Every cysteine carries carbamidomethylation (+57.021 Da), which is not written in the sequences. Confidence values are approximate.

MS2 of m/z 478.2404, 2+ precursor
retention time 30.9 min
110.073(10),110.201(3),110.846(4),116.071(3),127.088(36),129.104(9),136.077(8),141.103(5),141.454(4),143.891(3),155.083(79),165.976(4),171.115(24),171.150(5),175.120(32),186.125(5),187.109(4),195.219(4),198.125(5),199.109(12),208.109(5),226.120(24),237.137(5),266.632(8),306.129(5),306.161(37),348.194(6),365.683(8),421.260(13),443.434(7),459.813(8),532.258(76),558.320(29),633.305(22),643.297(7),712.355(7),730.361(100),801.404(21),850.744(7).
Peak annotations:
- y1 +R, 175.12
- y2 +M, 306.16
- y4 +PE, 532.26
- y4^2+, 266.63
- y5 +T, 633.31
- y6 +P, 730.36
- y6^2+, 365.68
- y7 +A, 801.40
- b2 +GP, 155.08
- b3 +A, 226.12
- y6-H2O, 712.36
- b3-H2O, 208.11
- a2, 127.09
- a3, 198.13
- internal PT-CO, 171.12
- internal PT, 199.11
What it could be:
1. GPAPTPEMR, probability 99%
Modified residues: none | Formula: C40H66N12O13S | Calculated monoisotopic mass: 954.4593 Da | Mass error: +7.3 ppm | Source protein: Insulin-like 3 (INSL3, P51460) | Protein's organism: Homo sapiens

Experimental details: The sample is from Homo sapiens. How were the ions fragmented? By HCD.